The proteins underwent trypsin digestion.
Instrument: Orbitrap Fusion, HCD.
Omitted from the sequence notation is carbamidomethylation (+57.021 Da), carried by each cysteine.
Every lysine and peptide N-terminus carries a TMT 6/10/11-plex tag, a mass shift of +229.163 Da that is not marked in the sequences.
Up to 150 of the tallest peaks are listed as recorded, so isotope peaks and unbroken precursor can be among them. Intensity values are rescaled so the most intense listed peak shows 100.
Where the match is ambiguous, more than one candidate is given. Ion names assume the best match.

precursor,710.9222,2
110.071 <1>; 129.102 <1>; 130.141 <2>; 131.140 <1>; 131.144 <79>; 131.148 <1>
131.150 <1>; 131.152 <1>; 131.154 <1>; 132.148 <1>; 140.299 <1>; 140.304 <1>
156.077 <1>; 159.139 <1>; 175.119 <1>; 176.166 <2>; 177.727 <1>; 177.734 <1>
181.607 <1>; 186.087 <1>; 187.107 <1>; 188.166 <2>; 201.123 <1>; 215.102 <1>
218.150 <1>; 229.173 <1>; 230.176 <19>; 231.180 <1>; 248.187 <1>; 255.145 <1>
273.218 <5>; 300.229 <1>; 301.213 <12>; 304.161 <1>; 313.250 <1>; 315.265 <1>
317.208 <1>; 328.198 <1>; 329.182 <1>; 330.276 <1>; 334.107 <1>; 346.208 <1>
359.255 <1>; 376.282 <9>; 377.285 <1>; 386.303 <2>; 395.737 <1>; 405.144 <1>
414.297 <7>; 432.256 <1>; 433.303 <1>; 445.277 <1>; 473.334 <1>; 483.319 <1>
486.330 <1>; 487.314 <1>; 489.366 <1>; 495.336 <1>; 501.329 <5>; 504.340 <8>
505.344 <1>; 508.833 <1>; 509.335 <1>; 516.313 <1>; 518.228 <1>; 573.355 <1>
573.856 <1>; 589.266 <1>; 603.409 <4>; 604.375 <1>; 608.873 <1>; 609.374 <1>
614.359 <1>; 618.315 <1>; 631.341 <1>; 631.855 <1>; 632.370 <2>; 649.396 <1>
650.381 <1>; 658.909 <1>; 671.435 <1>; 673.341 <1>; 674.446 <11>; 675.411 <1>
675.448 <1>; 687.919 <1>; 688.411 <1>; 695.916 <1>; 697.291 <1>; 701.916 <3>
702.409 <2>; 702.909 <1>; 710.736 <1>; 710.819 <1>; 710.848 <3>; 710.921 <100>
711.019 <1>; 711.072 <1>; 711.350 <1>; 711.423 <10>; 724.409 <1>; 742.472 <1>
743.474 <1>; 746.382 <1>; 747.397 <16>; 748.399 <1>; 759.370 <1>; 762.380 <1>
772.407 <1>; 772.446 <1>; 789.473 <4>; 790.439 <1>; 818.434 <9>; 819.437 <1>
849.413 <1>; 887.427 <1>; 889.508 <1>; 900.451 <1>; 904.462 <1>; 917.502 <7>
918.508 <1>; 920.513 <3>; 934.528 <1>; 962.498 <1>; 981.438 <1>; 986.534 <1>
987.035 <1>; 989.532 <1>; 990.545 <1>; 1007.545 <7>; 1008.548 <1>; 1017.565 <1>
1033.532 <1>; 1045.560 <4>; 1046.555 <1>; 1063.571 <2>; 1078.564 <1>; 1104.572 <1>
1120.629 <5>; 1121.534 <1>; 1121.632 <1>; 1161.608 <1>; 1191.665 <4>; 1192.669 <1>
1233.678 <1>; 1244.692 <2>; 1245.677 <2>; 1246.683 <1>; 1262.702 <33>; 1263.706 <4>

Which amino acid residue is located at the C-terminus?
K, that is, lysine.

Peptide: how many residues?
9 residues.

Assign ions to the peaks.
precursor++	710.92
reporter	131.14
b5	747.40
b1	301.21
y4	674.45
b6	818.43
y1	376.28
y2	504.34
b7	917.50
b2	414.30
y7	1007.55
b3	501.33
y8	1120.63
a1	273.22
y5	789.47
b8	1045.56
y3	603.41
y6	920.51
precursor-H2O++	701.92
b4	632.37
a2	386.30
reporter	130.14
precursor-NH3++	702.41
a7	889.51
y2-NH3	487.31
b5 iso1	748.40
a4	604.38
reporter	131.15
a3	473.33
reporter	131.15
b7 iso1	918.51
y4 iso1	675.45
b6 iso1	819.44
y8 iso1	1121.63
b8 iso1	1046.56
b3-H2O	483.32
reporter	131.15
b4-H2O	614.36
a8	1017.57
y2-H2O	486.33
int. SMDA	405.14
a6	790.44
y7 iso1	1008.55
int. SMD	334.11
y2 iso1	505.34
y5-NH3	772.45
y1 iso1	377.29
y1-NH3	359.26
y7-H2O	989.53
reporter	131.14
precursor-NH3++ iso1	702.91
int. LS	201.12

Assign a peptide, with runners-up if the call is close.
ALSMDAVQK
Estimated confidence: 99%